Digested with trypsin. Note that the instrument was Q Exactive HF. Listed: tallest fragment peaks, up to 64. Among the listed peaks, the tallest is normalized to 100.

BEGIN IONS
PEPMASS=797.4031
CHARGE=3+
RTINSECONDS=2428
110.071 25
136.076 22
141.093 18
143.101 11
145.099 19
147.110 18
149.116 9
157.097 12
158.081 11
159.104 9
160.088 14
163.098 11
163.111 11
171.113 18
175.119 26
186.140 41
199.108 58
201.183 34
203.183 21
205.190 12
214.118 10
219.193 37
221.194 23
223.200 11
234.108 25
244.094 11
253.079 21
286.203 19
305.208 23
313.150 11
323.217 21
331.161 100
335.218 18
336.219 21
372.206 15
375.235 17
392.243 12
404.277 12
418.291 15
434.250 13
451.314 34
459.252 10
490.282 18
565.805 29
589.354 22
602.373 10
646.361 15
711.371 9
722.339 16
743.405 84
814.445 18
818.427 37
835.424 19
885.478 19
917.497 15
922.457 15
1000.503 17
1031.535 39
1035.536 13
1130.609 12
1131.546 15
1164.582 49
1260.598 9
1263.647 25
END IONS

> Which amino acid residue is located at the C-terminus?
Arginine, symbol R.

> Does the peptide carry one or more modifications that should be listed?
Yes. To be listed: an iTRAQ 8-plex tag on the N-terminus.

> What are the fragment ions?
| m/z | ion |
|---|---|
| 175.119 | y1 |
| 214.118 | int VGG |
| 372.206 | y7++ |
| 375.235 | y3 |
| 589.354 | b3 |
| 646.361 | y6 |
| 743.405 | y7 |
| 814.445 | y8 |
| 818.427 | b6 |
| 885.478 | y9 |
| 917.497 | b7 |
| 1000.503 | y10 |
| 1031.535 | b8 |
| 1130.609 | b9 |
| 1131.546 | y11 |
| 1260.598 | y12 |

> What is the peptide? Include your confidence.
(itraq8)-GQVGGDVNVEMDAAPGVDLSR
Estimated probability: 0.99

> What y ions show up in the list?
y1, y3, y6, y7, y8, y9, y10, y11 and y12.

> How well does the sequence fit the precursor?
The calculated m/z is 797.4023, so the error is +1.0 ppm.